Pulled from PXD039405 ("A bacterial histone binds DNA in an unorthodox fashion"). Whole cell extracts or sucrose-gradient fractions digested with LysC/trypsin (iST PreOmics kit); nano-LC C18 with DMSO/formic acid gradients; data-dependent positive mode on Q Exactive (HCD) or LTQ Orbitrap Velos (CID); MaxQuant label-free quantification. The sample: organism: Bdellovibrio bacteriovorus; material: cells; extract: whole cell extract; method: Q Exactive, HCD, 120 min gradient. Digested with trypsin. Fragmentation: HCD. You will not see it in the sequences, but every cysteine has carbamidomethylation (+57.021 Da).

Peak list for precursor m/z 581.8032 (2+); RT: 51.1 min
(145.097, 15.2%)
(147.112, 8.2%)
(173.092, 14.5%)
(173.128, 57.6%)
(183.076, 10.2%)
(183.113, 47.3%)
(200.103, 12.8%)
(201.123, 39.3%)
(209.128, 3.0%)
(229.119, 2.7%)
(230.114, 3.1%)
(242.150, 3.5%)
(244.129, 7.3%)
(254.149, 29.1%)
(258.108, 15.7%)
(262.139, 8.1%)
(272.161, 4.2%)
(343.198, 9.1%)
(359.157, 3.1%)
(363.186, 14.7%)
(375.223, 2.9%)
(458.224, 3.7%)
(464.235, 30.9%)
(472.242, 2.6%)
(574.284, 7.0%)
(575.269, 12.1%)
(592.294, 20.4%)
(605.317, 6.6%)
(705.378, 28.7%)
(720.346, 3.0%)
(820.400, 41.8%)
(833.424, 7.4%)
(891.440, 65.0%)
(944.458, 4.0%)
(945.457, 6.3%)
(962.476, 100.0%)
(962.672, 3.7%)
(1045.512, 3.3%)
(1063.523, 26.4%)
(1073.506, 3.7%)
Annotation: {"y1": 147.112, "y2": 262.139, "y3": 363.186, "y4": 464.235, "y5": 592.294, "y6": 705.378, "y7": 820.400, "y8": 891.440, "y9": 962.476, "y10": 1063.523, "b2": 201.123, "b3": 272.161, "b4": 343.198, "b5": 458.224, "y2-18": 244.129, "y5-18": 574.284, "y5-17": 575.269, "y9-18": 944.458, "y9-17": 945.457, "y10-18": 1045.512, "b2-18": 183.113, "b3-18": 254.149, "a2": 173.128, "internal-TA-28": 145.097, "internal-TA": 173.092, "internal-DI": 229.119, "internal-QT": 230.114, "internal-IQ": 242.150, "internal-AAD": 258.108, "internal-TAAD": 359.157}
Ranking:
#1 VTAADIQTTDK, firm, 99%
Formula: C48H83N13O20
Calculated mass: 1161.5877 Da
Matched intensity: 92%
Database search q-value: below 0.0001
Protein: DNA-directed RNA polymerase subunit alpha (rpoA, Q6MJ36)
Location: 116-126
Neutral mass: 1161.592 Da